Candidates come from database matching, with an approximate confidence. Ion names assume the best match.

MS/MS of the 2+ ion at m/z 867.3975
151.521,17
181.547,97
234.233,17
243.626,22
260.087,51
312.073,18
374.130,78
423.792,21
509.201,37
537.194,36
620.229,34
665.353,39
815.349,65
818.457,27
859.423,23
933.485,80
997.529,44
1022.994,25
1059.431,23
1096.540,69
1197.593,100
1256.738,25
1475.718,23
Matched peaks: 818.457: y8 | 933.485: y9 | 1096.540: y10 | 1197.593: y11 | 260.087: b2 | 374.130: b4 | 537.194: b5 | 620.229: b6-H2O | 509.201: a5
ID: (cam)-SDGGYTYDTSDLAAIK
ID confidence: very low
Other candidates: SD(cam)GGYTYDTSDLAAIK [very low]

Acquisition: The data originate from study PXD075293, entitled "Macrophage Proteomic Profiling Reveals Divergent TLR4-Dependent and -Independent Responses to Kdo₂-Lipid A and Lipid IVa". Taxonomy: Mus musculus. Recorded for this sample: strain: immortalized bone-marrow-derived macrophages (iBMDM); material: cells; genotype: wild type; treatment: Pam3CSK4 priming then transfected Kdo2-lipid A (double stimulation); time: 6 h priming then 24 h transfection. The enzyme used for digestion was trypsin. Fragmentation: HCD; instrument: LTQ Orbitrap Elite.